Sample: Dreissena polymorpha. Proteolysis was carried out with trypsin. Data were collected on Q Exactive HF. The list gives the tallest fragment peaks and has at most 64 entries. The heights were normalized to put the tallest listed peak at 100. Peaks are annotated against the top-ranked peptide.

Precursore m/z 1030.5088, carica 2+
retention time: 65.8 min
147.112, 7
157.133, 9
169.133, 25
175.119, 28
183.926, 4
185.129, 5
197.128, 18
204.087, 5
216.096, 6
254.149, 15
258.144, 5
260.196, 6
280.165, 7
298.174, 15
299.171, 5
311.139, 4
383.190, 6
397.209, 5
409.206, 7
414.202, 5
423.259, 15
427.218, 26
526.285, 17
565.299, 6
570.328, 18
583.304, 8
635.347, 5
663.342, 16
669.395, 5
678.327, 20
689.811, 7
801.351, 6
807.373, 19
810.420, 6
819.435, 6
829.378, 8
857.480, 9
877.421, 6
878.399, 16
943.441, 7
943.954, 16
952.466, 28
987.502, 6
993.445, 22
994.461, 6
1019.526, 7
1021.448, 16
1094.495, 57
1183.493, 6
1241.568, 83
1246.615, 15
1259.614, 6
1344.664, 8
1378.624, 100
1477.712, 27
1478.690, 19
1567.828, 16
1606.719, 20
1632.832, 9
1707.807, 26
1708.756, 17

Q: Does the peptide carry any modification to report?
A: No reportable modification.

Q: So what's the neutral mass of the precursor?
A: Using (m/z − 1.00728) × 2, the mass is 2059.003 Da.

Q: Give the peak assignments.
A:
- internal VP-28, 169.133
- y1, 175.119
- internal VP, 197.128
- b3, 254.149
- internal PVT-18, 280.165
- internal PVT, 298.174
- internal PVTE, 427.218
- internal PVTEV, 526.285
- b6-18, 565.299
- b6, 583.304
- internal PVTEVH, 663.342
- y5, 678.327
- y10^2+, 689.811
- y6, 807.373
- b8, 819.435
- b16^2+, 943.441
- y15-17^2+, 943.954
- y15^2+, 952.466
- y7, 993.445
- y8, 1094.495
- y9, 1241.568
- y10, 1378.624
- y11, 1477.712
- b13-18, 1478.690
- y12, 1606.719
- y13, 1707.807

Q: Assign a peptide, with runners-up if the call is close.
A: GVPVTEVHFTWENQNFR [highly likely]

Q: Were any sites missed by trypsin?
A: None present.

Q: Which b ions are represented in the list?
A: b3, b6, b8 and b16.

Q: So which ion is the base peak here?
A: It is y10 at m/z 1378.624: the last 10 residues (HFTWENQNFR), charge 1+.

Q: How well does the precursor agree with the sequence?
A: Error +5.8 ppm vs. calculated m/z 1030.5029.